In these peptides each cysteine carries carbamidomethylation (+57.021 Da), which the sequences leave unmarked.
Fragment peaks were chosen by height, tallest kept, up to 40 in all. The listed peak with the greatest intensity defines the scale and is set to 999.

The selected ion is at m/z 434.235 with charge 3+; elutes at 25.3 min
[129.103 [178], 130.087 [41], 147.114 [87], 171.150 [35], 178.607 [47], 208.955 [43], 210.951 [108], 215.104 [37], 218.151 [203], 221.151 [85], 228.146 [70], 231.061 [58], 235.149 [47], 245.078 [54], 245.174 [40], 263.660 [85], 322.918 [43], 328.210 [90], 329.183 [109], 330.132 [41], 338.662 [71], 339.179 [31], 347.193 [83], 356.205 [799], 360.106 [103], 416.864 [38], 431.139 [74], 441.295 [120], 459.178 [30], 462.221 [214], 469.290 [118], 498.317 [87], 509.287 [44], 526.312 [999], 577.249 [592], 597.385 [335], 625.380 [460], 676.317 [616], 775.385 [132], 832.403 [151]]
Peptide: RAQIGVVDDEAK (99%)
Explained intensity: 94%; Protein: Villin-like protein (VILL, O15195); Species: Homo sapiens; Residues the ladder does not order: R1-A2
Peak assignments:
y1	147.11
y2	218.15
y3	347.19
y4	462.22
y5	577.25
y6	676.32
y6++	338.66
y7	775.39
y8	832.40
b2	228.15
b3	356.21
b3++	178.61
b4	469.29
b4++	235.15
b5	526.31
b5++	263.66
b6	625.38
y1-H2O	129.10
y1-NH3	130.09
y3-H2O	329.18
b3-NH3	339.18
b5-NH3	509.29
a3	328.21
a4	441.30
a5	498.32
a6	597.39
internal VD	215.10
internal DD	231.06
internal DE	245.08
internal VDD	330.13
internal DDE	360.11
internal DDEA	431.14

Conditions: Taxonomy: Homo sapiens. The method of fragmentation was HCD.